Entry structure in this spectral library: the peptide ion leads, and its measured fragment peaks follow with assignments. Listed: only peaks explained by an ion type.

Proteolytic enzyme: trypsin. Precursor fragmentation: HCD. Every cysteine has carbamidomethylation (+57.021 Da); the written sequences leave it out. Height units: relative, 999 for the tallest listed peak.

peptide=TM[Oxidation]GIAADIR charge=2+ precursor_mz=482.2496
158.092 22 y1-NH3
175.118 228 y1
185.092 158 b2-CH4SO
242.113 44 b3-CH4SO
249.090 206 b2
258.107 30 int. AAD
288.202 999 y2
306.112 143 b3
386.203 29 y3-NH3
474.267 60 y4
545.302 414 y5
658.391 114 y6
715.408 915 y7
798.447 36 y8-CH4SO
Posterior probability: 99%

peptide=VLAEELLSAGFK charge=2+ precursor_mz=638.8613
147.112 52 y1
157.133 28 int. LA-CO
173.092 104 int. AE-CO
185.129 74 int. LA
185.165 999 a2
201.087 155 int. AE
213.160 602 b2
215.139 15 int. EL-CO
216.098 13 int. SAG
241.082 17 int. EE-H2O
243.133 23 int. EL
259.092 58 int. EE
284.196 125 b3
294.182 59 y2
312.119 13 int. AEE-H2O
314.171 53 int. LAE
329.182 12 int. LSAG
330.128 144 int. AEE
351.202 195 y3
354.167 15 int. EEL-H2O
363.164 18 int. SAGF
372.176 50 int. EEL
385.245 19 int. LLSA
422.239 219 y4
443.213 134 int. LAEE
509.272 429 y5
622.355 326 y6
735.439 275 y7
846.469 54 y8-H2O
864.481 350 y8
975.517 60 y9-H2O
993.526 379 y9
1046.550 24 y10-H2O
1064.561 943 y10
1177.643 70 y11
Posterior probability: 99%

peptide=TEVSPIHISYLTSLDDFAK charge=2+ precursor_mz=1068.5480
147.113 275 y1
187.108 79 int. VS
201.123 89 y2-NH3
203.103 224 a2
218.150 332 y2
223.155 133 int. IH-CO
231.098 667 b2
251.150 174 int. IH
330.166 249 b3
344.144 94 int. LDD
348.203 211 int. PIH
365.219 472 y3
399.188 94 b4-H2O
417.198 251 b4
431.177 93 int. SLDD
435.236 102 int. SPIH
461.288 102 int. PIHI
480.245 398 y4
514.253 153 b5
548.320 116 int. PIHIS
595.271 220 y5
627.332 105 b6
708.353 147 y6
736.401 272 a7
746.382 148 b7-H2O
755.382 290 y13^2
764.394 555 b7
795.387 268 y7
849.482 93 a8
860.455 291 y15^2
877.479 470 b8
896.434 314 y8
903.964 167 y16^2
904.469 246 y16^2 M+1
953.496 95 y17^2
954.004 151 y17^2 M+1
964.511 158 b9
1009.518 220 y9
1060.043 135 precursor-NH3^2
1127.575 165 b10
1172.582 231 y10
1240.662 248 b11
1241.655 328 b11 M+1
1259.617 999 y11
1341.716 87 b12
1372.701 527 y12
1410.726 92 b13-H2O
1509.757 456 y13
1510.764 474 y13 M+1
1656.862 86 b15
1657.852 117 b15 M+1
1719.902 271 y15
1771.881 197 b16
1772.880 254 b16 M+1
Posterior probability: 99%

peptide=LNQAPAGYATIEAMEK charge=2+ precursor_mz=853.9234
141.102 32 int. AP-CO
169.097 37 int. AP
172.108 39 int. QA-CO
200.102 85 int. QA
211.107 29 b2-NH3
226.119 38 int. PAG
228.134 175 b2
243.109 165 int. NQ
276.157 30 y2
314.147 111 int. NQA
328.197 29 a3
339.166 163 b3-NH3
356.192 406 b3
389.181 28 y3-H2O
407.192 25 y3
410.200 49 b4-NH3
427.229 165 b4
460.222 36 y4-H2O
478.233 83 y4
561.264 41 int. PAGYAT
607.278 103 y5
640.812 105 y12^2
720.361 49 y6
731.856 31 y14-NH3^2
821.412 92 y7
874.430 92 y8-H2O
892.443 133 y8
1112.531 150 y10
1183.571 54 y11
1280.617 999 y12
1351.656 119 y13
Posterior probability: 99%

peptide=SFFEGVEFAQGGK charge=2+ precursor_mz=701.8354
147.113 39 y1
159.077 23 int. EG-CO
186.123 23 y2-H2O
187.072 74 int. EG
204.134 87 y2
207.113 999 a2
217.099 19 b2-H2O
235.108 472 b2
249.123 278 int. FE-CO
261.156 241 y3
277.118 337 int. FE
286.139 28 int. EGV
334.140 173 int. FEG
364.165 22 b3-H2O
371.204 28 y4-H2O
372.186 129 y4-NH3
382.177 83 b3
389.215 163 y4
415.185 18 int. EGVE
460.253 273 y5
590.293 66 y6-NH3
607.319 329 y6
718.353 78 y7-H2O
736.362 434 y7
835.436 130 y8
892.452 764 y9
1003.487 87 y10-H2O
1021.491 246 y10
1168.563 224 y11
Posterior probability: 99%